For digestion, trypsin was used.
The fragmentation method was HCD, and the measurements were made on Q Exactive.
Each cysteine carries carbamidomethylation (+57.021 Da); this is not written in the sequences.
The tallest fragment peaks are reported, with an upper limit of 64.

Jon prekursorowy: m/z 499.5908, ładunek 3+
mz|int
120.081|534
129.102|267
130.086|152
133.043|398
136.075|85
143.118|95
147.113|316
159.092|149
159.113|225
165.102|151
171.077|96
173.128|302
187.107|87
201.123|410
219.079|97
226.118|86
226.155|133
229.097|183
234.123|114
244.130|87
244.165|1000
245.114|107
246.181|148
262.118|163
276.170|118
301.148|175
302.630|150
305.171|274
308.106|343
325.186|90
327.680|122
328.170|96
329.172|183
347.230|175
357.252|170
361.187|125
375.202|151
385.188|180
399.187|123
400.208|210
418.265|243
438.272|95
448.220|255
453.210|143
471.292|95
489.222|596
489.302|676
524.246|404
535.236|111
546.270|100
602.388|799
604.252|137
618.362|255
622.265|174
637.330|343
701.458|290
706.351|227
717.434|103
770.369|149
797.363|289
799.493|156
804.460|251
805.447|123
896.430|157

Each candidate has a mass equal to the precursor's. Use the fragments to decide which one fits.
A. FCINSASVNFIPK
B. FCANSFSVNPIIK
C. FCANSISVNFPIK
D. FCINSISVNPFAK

Chosen: A (FCINSASVNFIPK).

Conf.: 0.99
Fragment assignments: y2 = 244.165, imm(F) = 120.081, imm(C(cam)) = 133.043, b2 = 308.106, y1 = 147.113, y1-H2O = 129.102, internal-SVNF = 448.220, y5 = 618.362, y7 = 804.460, internal-SVN = 301.148, b5 = 622.265, y3 = 357.252, y1-NH3 = 130.086, internal-NFI = 375.202, b5-H2O = 604.252, y2-H2O = 226.155, internal-VNF = 361.187, b4 = 535.236, y6 = 717.434